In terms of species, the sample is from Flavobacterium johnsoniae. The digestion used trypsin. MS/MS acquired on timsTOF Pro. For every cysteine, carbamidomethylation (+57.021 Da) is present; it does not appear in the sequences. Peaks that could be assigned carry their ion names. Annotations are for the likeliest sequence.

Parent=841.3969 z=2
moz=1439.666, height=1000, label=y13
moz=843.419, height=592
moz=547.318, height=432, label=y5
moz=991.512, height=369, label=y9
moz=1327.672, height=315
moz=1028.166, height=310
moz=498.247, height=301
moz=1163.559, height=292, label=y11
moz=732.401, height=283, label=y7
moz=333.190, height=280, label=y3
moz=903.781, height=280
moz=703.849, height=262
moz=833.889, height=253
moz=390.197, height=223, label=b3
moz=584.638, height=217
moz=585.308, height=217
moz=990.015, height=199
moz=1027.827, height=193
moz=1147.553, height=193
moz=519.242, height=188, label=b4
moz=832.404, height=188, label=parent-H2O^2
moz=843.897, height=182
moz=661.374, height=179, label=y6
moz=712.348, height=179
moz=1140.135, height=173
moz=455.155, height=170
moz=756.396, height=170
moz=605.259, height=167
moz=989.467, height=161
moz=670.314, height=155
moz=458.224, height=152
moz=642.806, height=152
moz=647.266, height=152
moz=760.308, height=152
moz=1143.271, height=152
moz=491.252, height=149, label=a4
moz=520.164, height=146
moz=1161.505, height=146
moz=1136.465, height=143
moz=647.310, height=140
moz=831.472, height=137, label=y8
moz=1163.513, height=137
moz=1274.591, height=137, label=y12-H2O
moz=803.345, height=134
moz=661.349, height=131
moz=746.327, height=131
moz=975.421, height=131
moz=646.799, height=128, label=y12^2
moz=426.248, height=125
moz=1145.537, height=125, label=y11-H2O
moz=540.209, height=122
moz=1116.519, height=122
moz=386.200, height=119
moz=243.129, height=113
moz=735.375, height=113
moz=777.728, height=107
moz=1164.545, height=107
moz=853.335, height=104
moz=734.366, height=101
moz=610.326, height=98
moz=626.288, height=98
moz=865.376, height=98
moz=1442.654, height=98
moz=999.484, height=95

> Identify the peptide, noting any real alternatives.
{"IEFEN(+0.98)GCVANLTASR": "high"}